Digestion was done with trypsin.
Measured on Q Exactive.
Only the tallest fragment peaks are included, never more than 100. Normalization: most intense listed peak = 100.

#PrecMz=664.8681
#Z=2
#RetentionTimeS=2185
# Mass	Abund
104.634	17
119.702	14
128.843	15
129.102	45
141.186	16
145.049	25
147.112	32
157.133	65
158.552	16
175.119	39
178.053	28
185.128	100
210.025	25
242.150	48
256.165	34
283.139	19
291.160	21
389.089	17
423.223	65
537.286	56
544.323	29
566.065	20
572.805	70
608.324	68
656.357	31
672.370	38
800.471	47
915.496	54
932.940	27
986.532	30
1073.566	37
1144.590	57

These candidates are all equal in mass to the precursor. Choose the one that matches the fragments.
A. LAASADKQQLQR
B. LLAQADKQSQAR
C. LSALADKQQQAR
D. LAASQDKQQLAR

A fits best.

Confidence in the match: 99%
Peaks accounted for:
* 157.133 = a2
* 175.119 = y1
* 185.128 = b2
* 242.150 = internal QL
* 256.165 = b3
* 537.286 = y9²⁺
* 544.323 = y4
* 572.805 = y10²⁺
* 608.324 = y11²⁺
* 656.357 = precursor-NH3²⁺
* 672.370 = y5
* 800.471 = y6
* 915.496 = y7
* 986.532 = y8
* 1073.566 = y9
* 1144.590 = y10